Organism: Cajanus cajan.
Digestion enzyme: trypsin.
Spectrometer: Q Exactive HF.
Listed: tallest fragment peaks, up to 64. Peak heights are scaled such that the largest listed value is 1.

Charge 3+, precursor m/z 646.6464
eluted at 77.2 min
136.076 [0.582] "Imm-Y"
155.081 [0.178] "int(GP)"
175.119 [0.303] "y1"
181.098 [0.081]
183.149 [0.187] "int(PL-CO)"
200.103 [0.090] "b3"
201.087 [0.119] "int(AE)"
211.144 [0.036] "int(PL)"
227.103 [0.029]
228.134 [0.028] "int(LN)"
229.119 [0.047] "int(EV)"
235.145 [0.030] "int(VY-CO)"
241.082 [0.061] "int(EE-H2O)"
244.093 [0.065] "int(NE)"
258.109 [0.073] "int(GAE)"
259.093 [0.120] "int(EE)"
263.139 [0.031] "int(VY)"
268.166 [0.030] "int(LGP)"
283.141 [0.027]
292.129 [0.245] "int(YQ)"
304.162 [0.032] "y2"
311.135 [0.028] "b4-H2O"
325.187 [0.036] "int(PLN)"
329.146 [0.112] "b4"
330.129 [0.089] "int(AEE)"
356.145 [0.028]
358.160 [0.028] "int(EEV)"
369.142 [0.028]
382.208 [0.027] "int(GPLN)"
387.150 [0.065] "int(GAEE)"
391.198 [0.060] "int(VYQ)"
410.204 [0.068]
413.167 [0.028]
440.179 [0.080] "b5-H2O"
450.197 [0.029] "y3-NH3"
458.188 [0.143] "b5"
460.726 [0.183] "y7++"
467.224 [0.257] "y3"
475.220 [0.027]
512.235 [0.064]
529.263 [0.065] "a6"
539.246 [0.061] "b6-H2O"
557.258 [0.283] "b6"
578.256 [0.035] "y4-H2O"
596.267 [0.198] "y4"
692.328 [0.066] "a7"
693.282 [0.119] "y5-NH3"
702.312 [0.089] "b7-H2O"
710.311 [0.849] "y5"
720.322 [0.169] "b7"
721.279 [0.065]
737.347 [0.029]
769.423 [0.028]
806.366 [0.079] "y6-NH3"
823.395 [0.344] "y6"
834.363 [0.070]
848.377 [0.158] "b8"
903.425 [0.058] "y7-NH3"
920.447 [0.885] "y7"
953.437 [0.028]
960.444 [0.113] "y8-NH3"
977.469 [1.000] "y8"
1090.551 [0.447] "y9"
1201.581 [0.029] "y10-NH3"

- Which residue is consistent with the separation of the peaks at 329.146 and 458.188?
  Gap: 129.042 | Match: glutamate (E) | Residue mass: 129.043

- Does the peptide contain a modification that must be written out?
  None.

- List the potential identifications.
  AGAEEVYQLGPLNEYER [99%]

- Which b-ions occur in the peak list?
  b3, b4, b5, b6, b7 and b8.